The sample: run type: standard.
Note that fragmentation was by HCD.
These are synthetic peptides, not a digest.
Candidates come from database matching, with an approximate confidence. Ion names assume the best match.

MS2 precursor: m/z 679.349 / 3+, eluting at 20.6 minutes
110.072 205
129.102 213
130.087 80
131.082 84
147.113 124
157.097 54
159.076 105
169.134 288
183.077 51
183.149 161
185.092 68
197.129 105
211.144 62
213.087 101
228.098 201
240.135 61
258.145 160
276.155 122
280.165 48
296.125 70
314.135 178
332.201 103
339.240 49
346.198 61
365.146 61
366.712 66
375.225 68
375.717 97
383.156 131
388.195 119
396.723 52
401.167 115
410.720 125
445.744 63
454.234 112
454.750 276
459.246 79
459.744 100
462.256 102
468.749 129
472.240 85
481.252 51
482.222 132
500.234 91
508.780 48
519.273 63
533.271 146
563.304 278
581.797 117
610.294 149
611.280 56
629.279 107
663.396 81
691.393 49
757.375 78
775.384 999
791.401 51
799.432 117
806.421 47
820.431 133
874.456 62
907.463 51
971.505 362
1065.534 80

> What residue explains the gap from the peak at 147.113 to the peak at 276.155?
For a gap of 129.042, the match is glutamate (E), with residue mass 129.043.

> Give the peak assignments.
{"147.113": "y1", "276.155": "y2", "375.225": "y3", "462.256": "y4", "563.304": "y5", "775.384": "y7", "388.195": "y7++", "874.456": "y8", "971.505": "y9", "159.076": "b2", "799.432": "b8", "468.749": "b9++", "1065.534": "b10", "533.271": "b10++", "581.797": "b11++", "129.102": "y1-H2O", "130.087": "y1-NH3", "258.145": "y2-H2O", "757.375": "y7-H2O", "228.098": "b3-H2O", "459.744": "b9-H2O++", "131.082": "a2", "157.097": "int SP-CO", "169.134": "int PV-CO", "183.149": "int PI-CO", "185.092": "int SP", "197.129": "int PV", "211.144": "int PI", "213.087": "int PD", "296.125": "int PDT-H2O", "314.135": "int PDT", "339.240": "int PIK", "401.167": "int PDTS", "481.252": "int KQSH", "500.234": "int PDTSV", "629.279": "int PDTSVE", "691.393": "int PIKQSH", "110.072": "immonium H"}

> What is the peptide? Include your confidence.
ASSPIKQSHEPVPDTSVEK
Confidence: confident

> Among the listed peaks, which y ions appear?
y1, y2, y3, y4, y5, y7, y8 and y9.

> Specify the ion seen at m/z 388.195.
The peak at m/z 388.195 belongs to y7++, i.e. the last 7 residues (PDTSVEK), charge 2+.

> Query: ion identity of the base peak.
The ion y7 gives the peak at m/z 775.384; it corresponds to the last 7 residues (PDTSVEK), charge 1+.

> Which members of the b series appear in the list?
b2, b8, b9, b10 and b11.